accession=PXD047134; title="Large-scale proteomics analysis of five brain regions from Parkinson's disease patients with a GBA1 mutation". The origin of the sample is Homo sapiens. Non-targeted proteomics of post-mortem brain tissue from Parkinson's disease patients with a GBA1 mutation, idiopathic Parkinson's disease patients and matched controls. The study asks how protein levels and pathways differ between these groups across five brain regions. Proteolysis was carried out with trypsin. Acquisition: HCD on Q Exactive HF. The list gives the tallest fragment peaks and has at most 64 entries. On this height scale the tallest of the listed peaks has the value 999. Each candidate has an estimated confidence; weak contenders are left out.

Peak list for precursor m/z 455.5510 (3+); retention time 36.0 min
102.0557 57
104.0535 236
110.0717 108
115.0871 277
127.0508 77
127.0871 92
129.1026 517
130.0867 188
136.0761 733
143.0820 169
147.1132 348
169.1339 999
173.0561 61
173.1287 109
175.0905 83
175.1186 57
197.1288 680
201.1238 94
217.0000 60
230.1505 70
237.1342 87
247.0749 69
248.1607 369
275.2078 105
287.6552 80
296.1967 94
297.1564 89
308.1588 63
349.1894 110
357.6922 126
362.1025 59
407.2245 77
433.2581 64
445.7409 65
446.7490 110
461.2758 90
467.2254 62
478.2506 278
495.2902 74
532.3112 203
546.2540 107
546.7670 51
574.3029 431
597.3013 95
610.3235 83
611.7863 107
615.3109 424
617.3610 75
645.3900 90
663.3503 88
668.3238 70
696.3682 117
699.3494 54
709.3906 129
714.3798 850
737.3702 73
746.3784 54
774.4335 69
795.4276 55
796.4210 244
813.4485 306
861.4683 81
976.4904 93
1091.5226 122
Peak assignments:
147.11  y1 +K
275.21  y2 +K
461.28  y4 +GE
532.31  y5 +A
645.39  y6 +I
774.43  y7 +E
861.47  y8 +S
976.49  y9 +N(+0.98)
1091.52  y10 +D
546.25  y10++
611.79  y11++ +M
143.08  b2 +AA
129.10  y1-H2O
130.09  y1-NH3
115.09  a2
362.10  internal MDN(+0.98)
102.06  immonium E
104.05  immonium M
Hits:
* AAMDN(+0.98)SEIAGEKK [98%]
Molecular formula: C55H93N15O23S
Calculated mass: 1363.6289 Da
Protein match: MICOS complex subunit MIC60 (IMMT, Q16891)